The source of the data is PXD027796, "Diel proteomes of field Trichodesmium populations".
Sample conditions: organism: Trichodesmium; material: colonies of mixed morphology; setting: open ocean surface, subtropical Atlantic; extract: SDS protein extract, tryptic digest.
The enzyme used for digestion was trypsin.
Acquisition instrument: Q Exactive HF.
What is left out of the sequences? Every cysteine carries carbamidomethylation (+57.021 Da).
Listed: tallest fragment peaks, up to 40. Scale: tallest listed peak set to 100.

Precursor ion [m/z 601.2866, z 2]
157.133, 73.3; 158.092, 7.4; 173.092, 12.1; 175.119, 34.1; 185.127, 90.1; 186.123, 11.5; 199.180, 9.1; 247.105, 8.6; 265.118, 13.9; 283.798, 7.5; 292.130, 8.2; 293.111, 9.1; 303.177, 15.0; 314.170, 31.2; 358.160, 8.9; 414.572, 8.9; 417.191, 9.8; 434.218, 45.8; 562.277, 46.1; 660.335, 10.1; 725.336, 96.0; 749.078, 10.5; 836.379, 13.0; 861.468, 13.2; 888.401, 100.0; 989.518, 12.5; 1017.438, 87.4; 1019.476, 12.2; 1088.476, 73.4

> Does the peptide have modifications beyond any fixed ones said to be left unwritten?
No.

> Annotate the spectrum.
ion	m/z
y1 +R	175.119
y3 +GA	303.177
y4 +M	434.218
y5 +Q	562.277
y6 +Y	725.336
y7 +Y	888.401
y8 +E	1017.438
y9 +A	1088.476
b2 +IA	185.127
b3 +E	314.170
y1-NH3	158.092
y4-NH3	417.191
a2	157.133
int. EY-CO	265.118
int. YQ	292.130
int. EY	293.111

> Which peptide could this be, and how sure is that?
IAEYYQMGAR (prob. 0.99)

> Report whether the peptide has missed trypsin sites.
Missed cleavages: none.

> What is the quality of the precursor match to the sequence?
Taking 601.2871 as the calculated m/z, the error equals -0.9 ppm.

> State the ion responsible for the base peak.
It is y7 at m/z 888.401: the last 7 residues (YYQMGAR), charge 1+.

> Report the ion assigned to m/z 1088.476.
The signal at m/z 1088.476 corresponds to y9, namely the last 9 residues (AEYYQMGAR), charge 1+.